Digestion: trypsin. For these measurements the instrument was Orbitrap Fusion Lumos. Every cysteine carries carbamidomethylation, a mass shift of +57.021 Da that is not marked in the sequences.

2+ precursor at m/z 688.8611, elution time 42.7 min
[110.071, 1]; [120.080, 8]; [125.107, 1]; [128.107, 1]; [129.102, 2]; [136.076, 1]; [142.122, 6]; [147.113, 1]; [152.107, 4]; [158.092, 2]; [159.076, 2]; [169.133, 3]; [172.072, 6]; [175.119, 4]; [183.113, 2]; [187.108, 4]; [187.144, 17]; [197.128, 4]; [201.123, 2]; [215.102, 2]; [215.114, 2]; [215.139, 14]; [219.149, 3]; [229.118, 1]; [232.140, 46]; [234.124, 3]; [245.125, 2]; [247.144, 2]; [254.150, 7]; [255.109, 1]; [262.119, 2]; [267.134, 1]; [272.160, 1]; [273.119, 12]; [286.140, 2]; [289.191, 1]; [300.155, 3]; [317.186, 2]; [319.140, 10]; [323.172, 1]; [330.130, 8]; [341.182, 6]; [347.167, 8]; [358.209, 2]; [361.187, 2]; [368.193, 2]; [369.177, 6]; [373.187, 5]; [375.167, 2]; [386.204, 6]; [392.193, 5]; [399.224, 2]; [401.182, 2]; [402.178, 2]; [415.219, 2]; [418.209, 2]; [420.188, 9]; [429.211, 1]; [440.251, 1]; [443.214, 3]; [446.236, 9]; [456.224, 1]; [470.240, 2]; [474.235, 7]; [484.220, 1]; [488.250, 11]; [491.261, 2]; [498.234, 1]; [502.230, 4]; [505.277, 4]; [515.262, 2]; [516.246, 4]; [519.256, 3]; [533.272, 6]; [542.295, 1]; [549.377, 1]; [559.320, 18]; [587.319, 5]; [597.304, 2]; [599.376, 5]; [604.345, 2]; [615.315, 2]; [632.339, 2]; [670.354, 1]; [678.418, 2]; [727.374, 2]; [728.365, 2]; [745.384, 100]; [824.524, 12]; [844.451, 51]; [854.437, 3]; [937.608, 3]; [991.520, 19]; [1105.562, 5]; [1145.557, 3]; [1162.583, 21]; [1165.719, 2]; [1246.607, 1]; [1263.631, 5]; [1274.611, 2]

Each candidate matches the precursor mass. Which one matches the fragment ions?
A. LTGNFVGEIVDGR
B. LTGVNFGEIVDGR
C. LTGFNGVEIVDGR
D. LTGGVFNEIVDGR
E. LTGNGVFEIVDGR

LTGNFVGEIVDGR, option A.

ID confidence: 0.99
Fragment ions: 120.080 -> imm(F); 158.092 -> y1-NH3; 159.076 -> int. TG; 172.072 -> int. GN; 175.119 -> y1; 187.108 -> int. VD-CO; 187.144 -> a2; 197.128 -> b2-H2O; 215.102 -> int. VD; 215.114 -> y2-NH3; 215.139 -> b2; 219.149 -> int. FV-CO; 232.140 -> y2; 234.124 -> int. NF-CO; 247.144 -> int. FV; 254.150 -> b3-H2O; 255.109 -> int. TGN-H2O; 262.119 -> int. NF; 272.160 -> b3; 273.119 -> int. TGN; 286.140 -> int. VGE; 300.155 -> int. GEI; 319.140 -> int. GNF; 347.167 -> y3; 358.209 -> a4; 361.187 -> int. NFV; 368.193 -> b4-H2O; 369.177 -> b4-NH3; 386.204 -> b4; 399.224 -> int. VGEI; 418.209 -> int. GNFV; 420.188 -> int. TGNF; 429.211 -> y4-NH3; 446.236 -> y4; 505.277 -> a5; 515.262 -> b5-H2O; 516.246 -> b5-NH3; 533.272 -> b5; 542.295 -> y5-NH3; 559.320 -> y5; 604.345 -> a6; 615.315 -> b6-NH3; 632.339 -> b6; 670.354 -> y6-H2O; 727.374 -> y7-H2O; 745.384 -> y7; 844.451 -> y8; 991.520 -> y9; 1105.562 -> y10; 1145.557 -> y11-NH3; 1162.583 -> y11; 1246.607 -> y12-NH3; 1263.631 -> y12